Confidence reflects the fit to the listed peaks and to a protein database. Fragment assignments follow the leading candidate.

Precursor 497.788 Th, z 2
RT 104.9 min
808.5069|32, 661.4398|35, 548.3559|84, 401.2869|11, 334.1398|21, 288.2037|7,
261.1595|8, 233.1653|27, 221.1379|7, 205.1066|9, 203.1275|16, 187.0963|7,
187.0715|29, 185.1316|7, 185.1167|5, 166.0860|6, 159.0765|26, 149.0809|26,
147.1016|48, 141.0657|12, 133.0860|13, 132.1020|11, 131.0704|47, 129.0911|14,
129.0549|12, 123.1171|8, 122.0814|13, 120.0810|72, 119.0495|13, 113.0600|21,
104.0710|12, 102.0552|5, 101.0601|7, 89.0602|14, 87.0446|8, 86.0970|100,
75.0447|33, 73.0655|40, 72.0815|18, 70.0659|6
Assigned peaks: 132.1020: y1; 288.2037: y2; 401.2869: y3; 548.3559: y4; 661.4398: y5; 808.5069: y6; 187.0715: b2; 334.1398: b3; 159.0765: a2; 233.1653: int. FI-28; 261.1595: int. FI; 86.0970: immonium L/I; 102.0552: immonium E; 120.0810: immonium F
Sequences that fit:
  GEFIFLRL - confident, 98%
Molecular formula: C49H75N11O11
Theoretical neutral mass: 993.5648 Da
Source protein: 5'-3' exoribonuclease 2 (XRN2, Q9H0D6)
Protein positions: 299-306
Organism: Homo sapiens
Order not fixed by the main ion series: G1-E2

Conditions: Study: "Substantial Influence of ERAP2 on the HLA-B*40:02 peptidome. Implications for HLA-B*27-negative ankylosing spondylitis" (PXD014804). Source organism: Homo sapiens. Conditions of this sample: strain: HMy2.C1R transfected with HLA-B*40:02; material: B lymphoblastoid cells; extract: HLA class I-bound peptides (W6/32 immunoaffinity, acid elution). The peptides under study were measured in the absence of a protease digestion step. Precursors were fragmented using HCD; instrument: Q Exactive.